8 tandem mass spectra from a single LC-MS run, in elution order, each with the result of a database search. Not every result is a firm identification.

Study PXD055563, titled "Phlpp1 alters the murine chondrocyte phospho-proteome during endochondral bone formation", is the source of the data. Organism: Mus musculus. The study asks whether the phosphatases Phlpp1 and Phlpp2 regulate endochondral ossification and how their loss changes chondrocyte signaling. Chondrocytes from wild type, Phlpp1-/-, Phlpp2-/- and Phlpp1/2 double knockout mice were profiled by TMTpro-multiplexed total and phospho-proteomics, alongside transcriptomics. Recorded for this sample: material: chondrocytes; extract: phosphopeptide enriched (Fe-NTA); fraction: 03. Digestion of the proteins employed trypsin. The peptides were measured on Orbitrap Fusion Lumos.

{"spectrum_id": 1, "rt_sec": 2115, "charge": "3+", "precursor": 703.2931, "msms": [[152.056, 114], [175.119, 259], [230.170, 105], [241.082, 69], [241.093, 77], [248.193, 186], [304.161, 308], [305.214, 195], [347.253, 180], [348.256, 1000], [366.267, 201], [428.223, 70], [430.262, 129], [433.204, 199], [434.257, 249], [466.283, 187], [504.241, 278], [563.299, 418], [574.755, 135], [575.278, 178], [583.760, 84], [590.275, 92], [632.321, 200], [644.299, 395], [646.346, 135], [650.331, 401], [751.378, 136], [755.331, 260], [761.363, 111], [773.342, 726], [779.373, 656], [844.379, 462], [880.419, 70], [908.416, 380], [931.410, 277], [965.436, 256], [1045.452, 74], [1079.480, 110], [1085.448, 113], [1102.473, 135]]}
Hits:
* (+304.21)-EESEEGNSAES(+79.97)AAEER (confidence 99%)
Mods: a TMTpro tag on the N-terminus and phosphorylation on S11
Calculated mass: 2106.8551 Da
Matched intensity: 67%
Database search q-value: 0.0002
Residues the ladder does not order: S8-S11
Fragment annotation:
- y1+, 175.119
- y2+, 304.161
- tag ion, 305.214
- y3+, 433.204
- b1+, 434.257
- y4+, 504.241
- b2+, 563.299
- y5+, 575.278
- b3-H2O+, 632.321
- y6-H3PO4+, 644.299
- b3+, 650.331
- a4+, 751.378
- b4-H2O+, 761.363
- y7-H3PO4+, 773.342
- b4+, 779.373
- y8-H3PO4+, 844.379
- a5+, 880.419
- b5+, 908.416
- y9-H3PO4+, 931.410
- b6+, 965.436
- y10-H3PO4+, 1045.452
- b7+, 1079.480
- y11-H3PO4+, 1102.473

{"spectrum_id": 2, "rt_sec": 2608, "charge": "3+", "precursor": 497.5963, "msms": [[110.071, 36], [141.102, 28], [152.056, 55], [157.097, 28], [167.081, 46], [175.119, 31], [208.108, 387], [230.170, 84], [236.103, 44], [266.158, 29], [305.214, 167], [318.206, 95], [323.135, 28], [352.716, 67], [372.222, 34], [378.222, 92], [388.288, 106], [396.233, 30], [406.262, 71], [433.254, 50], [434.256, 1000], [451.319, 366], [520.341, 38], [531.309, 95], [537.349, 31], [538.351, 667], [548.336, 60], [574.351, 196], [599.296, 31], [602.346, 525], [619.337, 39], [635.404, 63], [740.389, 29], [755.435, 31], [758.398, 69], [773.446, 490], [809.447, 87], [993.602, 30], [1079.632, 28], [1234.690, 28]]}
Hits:
* (+304.21)-EPASS(+79.97)PSK(+304.21) (confidence 98%)
Mods: a TMTpro tag on the N-terminus, phosphorylation on S5 and a TMTpro tag on K8
Calculated mass: 1489.7675 Da
Matched intensity: 64%
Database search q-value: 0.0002
Residues the ladder does not order: S4-S5
Fragment annotation:
- tag ion, 305.214
- y3++, 318.206
- y4-H3PO4++, 352.716
- y5-H3PO4++, 396.233
- a1+, 406.262
- b1+, 434.256
- y1+, 451.319
- y2-H2O+, 520.341
- b2+, 531.309
- y2+, 538.351
- a3+, 574.351
- b3+, 602.346
- y3+, 635.404
- b5-H3PO4+, 758.398

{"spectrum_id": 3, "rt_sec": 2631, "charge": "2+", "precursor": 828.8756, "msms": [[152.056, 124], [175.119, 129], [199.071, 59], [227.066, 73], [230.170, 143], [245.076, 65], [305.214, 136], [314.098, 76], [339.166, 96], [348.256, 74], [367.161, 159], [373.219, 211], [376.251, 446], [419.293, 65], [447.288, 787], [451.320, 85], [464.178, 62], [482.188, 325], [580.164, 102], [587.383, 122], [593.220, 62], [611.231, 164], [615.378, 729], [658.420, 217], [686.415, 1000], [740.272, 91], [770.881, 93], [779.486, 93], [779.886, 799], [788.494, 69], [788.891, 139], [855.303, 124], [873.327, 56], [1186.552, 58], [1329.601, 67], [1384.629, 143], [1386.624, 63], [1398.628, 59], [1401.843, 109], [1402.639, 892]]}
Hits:
* (+304.21)-SSFSSTSES(+79.97)PTR (confidence 15%)
* (+304.21)-S(+79.97)SFSSTSESPTR (confidence 15%)
* (+304.21)-SSFS(+79.97)STSESPTR (confidence 10%)
* (+304.21)-SS(+79.97)FSSTSESPTR (confidence 10%)
Localization is not certain.
Fragment annotation (top candidate):
- y1+, 175.119
- tag ion, 305.214
- y3+, 373.219
- y8-NH3++, 464.178
- parent-H3PO4++, 779.886
- b9-H3PO4+, 1186.552
- b11-H3PO4+, 1384.629

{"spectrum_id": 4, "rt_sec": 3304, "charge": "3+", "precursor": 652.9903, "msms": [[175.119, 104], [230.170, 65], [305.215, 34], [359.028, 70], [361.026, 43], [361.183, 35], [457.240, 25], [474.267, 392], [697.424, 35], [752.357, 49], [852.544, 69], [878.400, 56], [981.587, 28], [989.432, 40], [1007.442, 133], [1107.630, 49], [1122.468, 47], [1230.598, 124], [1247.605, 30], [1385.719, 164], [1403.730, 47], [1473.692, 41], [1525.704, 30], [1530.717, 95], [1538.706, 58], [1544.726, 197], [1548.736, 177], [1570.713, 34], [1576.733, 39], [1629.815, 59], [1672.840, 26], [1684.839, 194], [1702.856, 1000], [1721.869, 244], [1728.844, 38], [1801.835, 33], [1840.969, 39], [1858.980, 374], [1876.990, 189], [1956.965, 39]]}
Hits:
* (+304.21)-K(+304.21)DEGS(+79.97)YDLGER (confidence 99%)
Mods: a TMTpro tag on the N-terminus, a TMTpro tag on K1 and phosphorylation on S5
Calculated mass: 1955.9487 Da
Matched intensity: 27%
Residues the ladder does not order: K1-D2, G4-S5, Y6-D7, G9-E10
Fragment annotation:
- y1+, 175.119
- tag ion, 305.215
- y3+, 361.183
- y4-NH3+, 457.240
- y4+, 474.267
- y6+, 752.357
- b2+, 852.544
- y8-H3PO4+, 878.400
- b3+, 981.587
- y9-H3PO4+, 1007.442
- b5-H3PO4+, 1107.630
- y10-H3PO4+, 1122.468
- b7-H3PO4+, 1385.719
- parent+, 1956.965

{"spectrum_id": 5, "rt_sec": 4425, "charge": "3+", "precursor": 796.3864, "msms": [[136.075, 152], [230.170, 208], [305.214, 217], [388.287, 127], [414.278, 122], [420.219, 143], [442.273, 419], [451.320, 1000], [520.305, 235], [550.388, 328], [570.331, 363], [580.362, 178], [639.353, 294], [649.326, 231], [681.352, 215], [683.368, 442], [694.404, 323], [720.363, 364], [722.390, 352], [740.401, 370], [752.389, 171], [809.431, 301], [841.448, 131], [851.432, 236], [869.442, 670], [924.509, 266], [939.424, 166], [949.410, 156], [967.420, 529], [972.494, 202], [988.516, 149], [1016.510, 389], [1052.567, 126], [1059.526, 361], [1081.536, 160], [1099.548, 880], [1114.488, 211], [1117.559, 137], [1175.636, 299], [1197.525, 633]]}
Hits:
* (+304.21)-HQS(+79.97)TEFTISYDNEK(+304.21) (confidence 90%)
* (+304.21)-HQST(+79.97)EFTISYDNEK(+304.21) (confidence 5%)
Localization is not certain.
Mods: a TMTpro tag on the N-terminus, phosphorylation on S3 and a TMTpro tag on K14
Calculated mass: 2386.1339 Da
Matched intensity: 59%
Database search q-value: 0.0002
Residues the ladder does not order: S3-E5, T7-I8
Fragment annotation (top candidate):
- imm Y, 136.075
- tag ion, 305.214
- a1+, 414.278
- b1+, 442.273
- y1+, 451.320
- b2+, 570.331
- y2+, 580.362
- b3-H3PO4+, 639.353
- y3+, 694.404
- b4-H3PO4+, 740.401
- y4+, 809.431
- b5-H3PO4+, 869.442
- a5+, 939.424
- b5-H2O+, 949.410
- b5+, 967.420
- y5+, 972.494
- b6-H3PO4+, 1016.510
- y6+, 1059.526
- b6+, 1114.488
- b7-H3PO4+, 1117.559
- b7-H2O+, 1197.525

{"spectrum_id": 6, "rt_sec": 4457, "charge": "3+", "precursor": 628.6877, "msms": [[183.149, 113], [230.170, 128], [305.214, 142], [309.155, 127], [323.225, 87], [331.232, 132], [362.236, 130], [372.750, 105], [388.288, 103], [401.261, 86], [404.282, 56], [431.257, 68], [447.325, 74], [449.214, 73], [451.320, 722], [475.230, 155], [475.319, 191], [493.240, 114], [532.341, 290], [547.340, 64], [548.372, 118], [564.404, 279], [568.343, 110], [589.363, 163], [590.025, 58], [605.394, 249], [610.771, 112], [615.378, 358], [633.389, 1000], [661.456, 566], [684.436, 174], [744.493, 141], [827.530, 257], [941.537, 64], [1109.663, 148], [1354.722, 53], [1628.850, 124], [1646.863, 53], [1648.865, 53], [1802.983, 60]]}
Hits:
* (+304.21)-GIGTPPNTT(+79.97)PIK(+304.21) (confidence 98%)
Mods: a TMTpro tag on the N-terminus, phosphorylation on T9 and a TMTpro tag on K12
Calculated mass: 1883.0415 Da
Matched intensity: 64%
Residues the ladder does not order: P5-N7, T8-T9
Fragment annotation:
- tag ion, 305.214
- internal PPN, 309.155
- y3++, 331.232
- b1+, 362.236
- y4-H3PO4++, 372.750
- a2+, 447.325
- y1+, 451.320
- b2+, 475.319
- b3+, 532.341
- y2+, 564.404
- a4+, 605.394
- b4-H2O+, 615.378
- b4+, 633.389
- y3+, 661.456
- y4-H3PO4+, 744.493
- b7+, 941.537

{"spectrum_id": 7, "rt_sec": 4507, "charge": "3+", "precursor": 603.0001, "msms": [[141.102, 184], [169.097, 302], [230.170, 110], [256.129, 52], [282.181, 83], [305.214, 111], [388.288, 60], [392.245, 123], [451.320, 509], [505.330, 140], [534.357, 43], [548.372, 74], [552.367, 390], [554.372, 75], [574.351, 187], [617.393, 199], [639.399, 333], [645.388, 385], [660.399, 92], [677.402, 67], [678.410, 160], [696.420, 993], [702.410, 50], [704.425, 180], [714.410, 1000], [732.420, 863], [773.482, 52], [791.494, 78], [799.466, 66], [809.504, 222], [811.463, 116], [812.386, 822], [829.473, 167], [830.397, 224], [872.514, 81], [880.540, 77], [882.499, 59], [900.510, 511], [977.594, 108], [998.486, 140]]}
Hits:
* (+304.21)-SLS(+79.97)ASPALGSTK(+304.21) (confidence 98%)
Mods: a TMTpro tag on the N-terminus, phosphorylation on S3 and a TMTpro tag on K12
Calculated mass: 1805.9785 Da
Matched intensity: 76%
Residues the ladder does not order: S3-S5
Fragment annotation:
- internal PA-CO, 141.102
- internal PA, 169.097
- internal ASP, 256.129
- internal PAL, 282.181
- tag ion, 305.214
- b1+, 392.245
- y1+, 451.320
- b2+, 505.330
- y2-H2O+, 534.357
- y2+, 552.367
- b3-H3PO4+, 574.351
- y3+, 639.399
- b4-H3PO4+, 645.388
- y4-H2O+, 678.410
- y4+, 696.420
- b5-H3PO4+, 732.420
- y5-H2O+, 791.494
- y5+, 809.504
- b5-H2O+, 812.386
- b6-H3PO4+, 829.473
- b5+, 830.397
- y6+, 880.540
- b7-H3PO4+, 900.510
- y7+, 977.594
- b7+, 998.486

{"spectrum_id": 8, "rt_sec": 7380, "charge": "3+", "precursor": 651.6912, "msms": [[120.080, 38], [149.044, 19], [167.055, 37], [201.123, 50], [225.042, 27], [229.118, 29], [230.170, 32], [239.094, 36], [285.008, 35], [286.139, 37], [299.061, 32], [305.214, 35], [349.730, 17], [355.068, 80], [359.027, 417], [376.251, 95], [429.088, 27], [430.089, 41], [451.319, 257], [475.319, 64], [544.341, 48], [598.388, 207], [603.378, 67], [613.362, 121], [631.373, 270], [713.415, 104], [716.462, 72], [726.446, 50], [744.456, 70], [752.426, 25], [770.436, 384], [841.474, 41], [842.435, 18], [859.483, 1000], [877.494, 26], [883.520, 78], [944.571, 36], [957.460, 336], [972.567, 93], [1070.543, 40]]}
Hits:
* (+304.21)-AVS(+79.97)SLDILGDFK(+304.21) (confidence 80%)
* (+304.21)-AVSS(+79.97)LDILGDFK(+304.21) (confidence 15%)
Localization is not certain.
Fragment annotation (top candidate):
- imm F, 120.080
- internal SL, 201.123
- internal LD, 229.118
- internal LGD, 286.139
- tag ion, 305.214
- b1+, 376.251
- y1+, 451.319
- b2+, 475.319
- b3-H3PO4+, 544.341
- y2+, 598.388
- b4-H3PO4+, 631.373
- y3+, 713.415
- b5-H3PO4+, 744.456
- y4-H2O+, 752.426
- y4+, 770.436
- b5+, 842.435
- b6-H3PO4+, 859.483
- y5+, 883.520
- b6+, 957.460
- b7-H3PO4+, 972.567
- b7+, 1070.543